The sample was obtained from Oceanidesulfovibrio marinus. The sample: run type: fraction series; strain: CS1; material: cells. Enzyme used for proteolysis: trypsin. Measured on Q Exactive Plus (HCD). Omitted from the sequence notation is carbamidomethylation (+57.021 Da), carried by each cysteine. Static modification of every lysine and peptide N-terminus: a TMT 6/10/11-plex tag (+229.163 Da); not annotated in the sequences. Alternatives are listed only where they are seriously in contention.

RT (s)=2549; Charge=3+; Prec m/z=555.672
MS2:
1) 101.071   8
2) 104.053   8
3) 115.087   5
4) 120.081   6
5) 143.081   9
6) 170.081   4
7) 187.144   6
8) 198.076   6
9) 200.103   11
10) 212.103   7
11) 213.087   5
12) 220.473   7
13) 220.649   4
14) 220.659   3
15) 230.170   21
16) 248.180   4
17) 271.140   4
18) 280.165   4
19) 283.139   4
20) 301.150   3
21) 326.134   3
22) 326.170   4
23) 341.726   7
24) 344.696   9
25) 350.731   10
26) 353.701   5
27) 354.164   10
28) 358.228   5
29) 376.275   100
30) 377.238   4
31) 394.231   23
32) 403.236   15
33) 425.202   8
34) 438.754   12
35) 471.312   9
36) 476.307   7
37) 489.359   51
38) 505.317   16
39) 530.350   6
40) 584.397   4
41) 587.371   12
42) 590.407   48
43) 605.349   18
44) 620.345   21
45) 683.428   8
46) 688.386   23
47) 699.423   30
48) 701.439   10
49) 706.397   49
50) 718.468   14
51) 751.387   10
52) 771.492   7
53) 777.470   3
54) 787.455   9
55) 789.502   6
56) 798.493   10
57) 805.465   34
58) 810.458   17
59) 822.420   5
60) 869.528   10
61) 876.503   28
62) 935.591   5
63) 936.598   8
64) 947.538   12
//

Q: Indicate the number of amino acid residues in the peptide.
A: Its length is 11 residues.

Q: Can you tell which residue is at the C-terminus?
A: K (lysine).

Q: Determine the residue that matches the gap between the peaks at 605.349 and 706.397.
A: The residue matching the gap of 101.048 is threonine (T), residue mass 101.048.

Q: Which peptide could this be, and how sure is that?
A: FVETVAAQTIK
Confidence: 99%

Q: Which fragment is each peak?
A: 101.071: immonium Q | 115.087: int. AA-CO | 120.081: immonium F | 143.081: int. AA | 200.103: int. AQ | 230.170: intact tag | 271.140: int. AAQ | 283.139: int. AQT-H2O | 301.150: int. AQT | 350.731: y4-H2O++ | 376.275: y1+ | 377.238: b1+ | 476.307: b2+ | 489.359: y2+ | 590.407: y3+ | 605.349: b3+ | 688.386: b4-H2O+ | 701.439: y4-NH3+ | 706.397: b4+ | 718.468: y4+ | 771.492: y5-H2O+ | 777.470: a5+ | 787.455: b5-H2O+ | 789.502: y5+ | 805.465: b5+ | 876.503: b6+ | 947.538: b7+

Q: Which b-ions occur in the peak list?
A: b1, b2, b3, b4, b5, b6 and b7.

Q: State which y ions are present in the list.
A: y1, y2, y3, y4 and y5.

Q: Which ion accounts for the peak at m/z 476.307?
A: m/z 476.307, ion b2+, the first 2 residues (FV), charge 1+.

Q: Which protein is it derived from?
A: Cytosine deaminase (codA, A0ABX6NDN6), residues 220 to 230; the same sequence is also encoded elsewhere (other genes: 1).